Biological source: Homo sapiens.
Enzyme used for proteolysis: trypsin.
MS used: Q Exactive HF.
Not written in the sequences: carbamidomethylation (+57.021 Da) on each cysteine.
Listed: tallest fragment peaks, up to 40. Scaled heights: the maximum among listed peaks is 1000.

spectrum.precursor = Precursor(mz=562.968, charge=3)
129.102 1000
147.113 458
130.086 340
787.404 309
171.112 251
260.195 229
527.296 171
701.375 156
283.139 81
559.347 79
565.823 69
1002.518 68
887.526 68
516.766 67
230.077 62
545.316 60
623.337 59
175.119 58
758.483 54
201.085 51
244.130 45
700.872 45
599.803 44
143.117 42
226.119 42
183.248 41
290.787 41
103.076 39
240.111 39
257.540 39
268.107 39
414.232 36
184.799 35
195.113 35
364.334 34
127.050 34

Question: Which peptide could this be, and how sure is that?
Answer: LGDGVDKDEAKAEVLK
Estimated confidence: 99%
Could also be: nothing close

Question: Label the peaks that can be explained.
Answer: 129.10 y1-H2O, 130.09 y1-NH3, 143.12 a2, 147.11 y1, 171.11 b2, 201.09 internal EA, 230.08 internal GDG, 244.13 internal DK, 260.20 y2, 559.35 y5, 565.82 y10^2, 623.34 y11^2, 701.38 y13^2, 758.48 y7, 787.40 y15^2, 887.53 y8

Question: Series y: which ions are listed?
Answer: y1, y2, y5, y7, y8, y10, y11, y13 and y15.

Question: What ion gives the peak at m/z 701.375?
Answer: The annotation at m/z 701.375 is y13^2, which stands for the last 13 residues (GVDKDEAKAEVLK), charge 2+.

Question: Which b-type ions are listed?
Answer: b2.

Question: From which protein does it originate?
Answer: Cytochrome c oxidase assembly factor 7 (COA7, Q96BR5), residues 196 to 211.